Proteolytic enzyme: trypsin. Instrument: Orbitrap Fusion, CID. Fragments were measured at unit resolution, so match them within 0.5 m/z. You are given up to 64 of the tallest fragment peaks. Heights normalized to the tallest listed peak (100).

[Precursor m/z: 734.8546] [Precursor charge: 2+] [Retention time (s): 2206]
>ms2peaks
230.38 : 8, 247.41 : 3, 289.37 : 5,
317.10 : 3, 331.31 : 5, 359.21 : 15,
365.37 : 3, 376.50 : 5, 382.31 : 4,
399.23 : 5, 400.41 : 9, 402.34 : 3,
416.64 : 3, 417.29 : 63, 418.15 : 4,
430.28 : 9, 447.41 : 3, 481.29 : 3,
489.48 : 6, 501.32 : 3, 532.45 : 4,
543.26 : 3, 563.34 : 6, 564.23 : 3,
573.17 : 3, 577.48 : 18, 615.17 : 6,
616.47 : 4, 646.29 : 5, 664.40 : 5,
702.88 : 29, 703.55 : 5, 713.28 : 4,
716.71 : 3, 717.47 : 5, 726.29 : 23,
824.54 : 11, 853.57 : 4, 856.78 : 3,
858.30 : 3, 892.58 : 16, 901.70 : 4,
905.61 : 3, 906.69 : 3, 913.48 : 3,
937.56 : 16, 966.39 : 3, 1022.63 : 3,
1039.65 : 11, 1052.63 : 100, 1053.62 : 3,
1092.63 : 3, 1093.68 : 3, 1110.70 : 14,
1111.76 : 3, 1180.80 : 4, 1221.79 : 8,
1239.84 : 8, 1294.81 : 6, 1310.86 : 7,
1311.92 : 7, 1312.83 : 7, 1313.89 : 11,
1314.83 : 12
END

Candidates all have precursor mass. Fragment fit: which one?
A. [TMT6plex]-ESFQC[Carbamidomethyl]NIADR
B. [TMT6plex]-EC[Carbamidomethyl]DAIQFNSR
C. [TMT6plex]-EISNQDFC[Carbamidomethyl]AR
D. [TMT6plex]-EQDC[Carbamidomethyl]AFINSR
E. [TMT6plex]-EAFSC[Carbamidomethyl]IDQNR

E, peptide [TMT6plex]-EAFSC[Carbamidomethyl]IDQNR. Match counts for b and y ions: 3 for A, 7 for B, 3 for C, 6 for D and 15 for E.

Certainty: 99%
Fragment matches:
mz,ion
289.37,y2
331.31,a1
359.21,b1
400.41,y3-NH3
402.34,a2
417.29,y3
418.15,y3 13C
430.28,b2
532.45,y4
577.48,b3
664.40,b4
726.29,precursor-H2O 2+
824.54,b5
892.58,y7
937.56,b6
1022.63,y8-NH3
1039.65,y8
1052.63,b7
1053.62,b7 13C
1092.63,y9-H2O
1093.68,y9-NH3
1110.70,y9
1111.76,y9 13C
1180.80,b8
1294.81,b9